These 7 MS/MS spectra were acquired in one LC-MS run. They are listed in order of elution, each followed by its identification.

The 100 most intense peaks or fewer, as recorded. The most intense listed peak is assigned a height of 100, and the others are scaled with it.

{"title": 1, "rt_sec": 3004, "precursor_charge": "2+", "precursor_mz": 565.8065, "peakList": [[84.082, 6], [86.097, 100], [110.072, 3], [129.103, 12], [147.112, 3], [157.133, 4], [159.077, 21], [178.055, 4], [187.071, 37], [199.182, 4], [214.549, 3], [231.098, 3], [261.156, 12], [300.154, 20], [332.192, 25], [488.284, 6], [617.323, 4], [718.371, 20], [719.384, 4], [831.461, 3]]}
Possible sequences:
* DALLTEGVAGGK | confident, 99%
Peak identities:
  84.082 K-NH3 immonium
  86.097 L/I immonium
  129.103 y1-H2O+
  147.112 y1+
  159.077 a2+
  187.071 b2+
  231.098 int TE
  261.156 y3+
  300.154 b3+
  332.192 y4+
  488.284 y6+
  617.323 y7+
  718.371 y8+
  831.461 y9+

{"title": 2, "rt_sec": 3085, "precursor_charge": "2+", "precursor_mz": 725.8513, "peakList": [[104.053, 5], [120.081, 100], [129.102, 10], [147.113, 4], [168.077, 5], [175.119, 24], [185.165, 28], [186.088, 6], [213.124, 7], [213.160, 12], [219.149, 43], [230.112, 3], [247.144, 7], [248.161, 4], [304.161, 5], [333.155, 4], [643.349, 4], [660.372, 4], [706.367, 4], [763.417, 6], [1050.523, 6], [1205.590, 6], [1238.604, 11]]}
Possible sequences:
* QGFLDDDSLRER | probable, 90%
Peak identities:
  120.081 F immonium
  168.077 b2-H2O+
  175.119 y1+
  186.088 b2+
  304.161 y2+
  333.155 b3+
  643.349 y5-NH3+
  660.372 y5+

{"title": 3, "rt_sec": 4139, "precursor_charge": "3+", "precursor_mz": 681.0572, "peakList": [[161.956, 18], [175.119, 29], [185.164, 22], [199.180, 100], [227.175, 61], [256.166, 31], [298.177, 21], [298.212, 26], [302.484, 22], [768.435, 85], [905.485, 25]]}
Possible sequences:
* LLAAASPLSIQAHPSIPQAR | probable, 90%
Peak identities:
  175.119 y1+
  199.180 a2+
  227.175 b2+
  256.166 int LAA
  298.177 int SPL
  298.212 b3+
  768.435 y7+
  905.485 y8+

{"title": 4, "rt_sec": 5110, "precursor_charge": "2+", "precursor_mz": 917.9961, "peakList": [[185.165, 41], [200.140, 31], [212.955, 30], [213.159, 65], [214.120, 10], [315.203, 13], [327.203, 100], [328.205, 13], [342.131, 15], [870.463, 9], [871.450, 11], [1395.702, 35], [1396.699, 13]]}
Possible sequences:
* IVNIPEDLAPDELTPAK | probable, 90%
Peak identities:
  185.165 a2+
  200.140 y2-H2O+
  213.159 b2+
  214.120 int VN
  315.203 y3+
  327.203 b3+
  328.205 b3+ 13C
  342.131 int PED
  870.463 y8+
  1395.702 y13+
  1396.699 y13+ 13C

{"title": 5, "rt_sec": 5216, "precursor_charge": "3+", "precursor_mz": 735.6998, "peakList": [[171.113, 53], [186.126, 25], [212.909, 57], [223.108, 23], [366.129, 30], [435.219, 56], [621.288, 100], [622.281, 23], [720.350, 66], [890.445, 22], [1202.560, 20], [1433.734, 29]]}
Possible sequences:
* GISYDVHPGEFLGIVGESGSGK | probable, 90%
Peak identities:
  171.113 b2+
  366.129 int SYD
  435.219 y5+
  621.288 y7+
  720.350 y8+
  890.445 y10+
  1202.560 b11+
  1433.734 y15+

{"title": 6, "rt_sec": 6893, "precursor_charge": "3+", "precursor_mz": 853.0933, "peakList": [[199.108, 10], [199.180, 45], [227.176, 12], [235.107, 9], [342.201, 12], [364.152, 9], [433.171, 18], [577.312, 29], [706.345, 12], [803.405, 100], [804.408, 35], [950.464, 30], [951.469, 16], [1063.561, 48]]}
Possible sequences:
* LIDFTPGYDTNSAVLFPETVAMR | probable, 90%
Peak identities:
  199.108 int TP
  199.180 a2+
  227.176 b2+
  342.201 b3+
  364.152 int DFT
  433.171 int PGYD
  577.312 y5+
  706.345 y6+
  803.405 y7+
  804.408 y7+ 13C
  950.464 y8+
  951.469 y8+ 13C
  1063.561 y9+

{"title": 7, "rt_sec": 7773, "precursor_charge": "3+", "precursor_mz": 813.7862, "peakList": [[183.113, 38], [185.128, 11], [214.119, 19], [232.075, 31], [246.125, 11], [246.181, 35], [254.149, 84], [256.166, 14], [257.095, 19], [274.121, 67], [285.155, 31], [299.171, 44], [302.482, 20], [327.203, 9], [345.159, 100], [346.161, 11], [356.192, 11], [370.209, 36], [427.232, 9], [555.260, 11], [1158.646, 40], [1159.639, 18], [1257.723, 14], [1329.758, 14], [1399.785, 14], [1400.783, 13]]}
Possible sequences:
* LC(cam)ALNAIAAAAAAVGDVDRLTGVVK | probable, 90%
Peak identities:
  185.128 int AL
  214.119 int AAA
  232.075 int C(cam)A
  246.125 a2+
  246.181 y2+
  256.166 int AIA
  274.121 b2+
  285.155 int AAAA
  299.171 int ALN
  327.203 int AIAA
  345.159 b3+
  346.161 b3+ 13C
  370.209 int ALNA
  555.260 b5-NH3+
  1158.646 y11+
  1159.639 y11+ 13C
  1257.723 y12+
  1399.785 y14+
  1400.783 y14+ 13C

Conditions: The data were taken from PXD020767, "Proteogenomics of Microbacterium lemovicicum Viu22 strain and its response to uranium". Biological source: Microbacterium sp. LEw-1055. Sample details: strain: Viu22. Peptides were generated by digestion with trypsin. Data acquired on Q Exactive HF.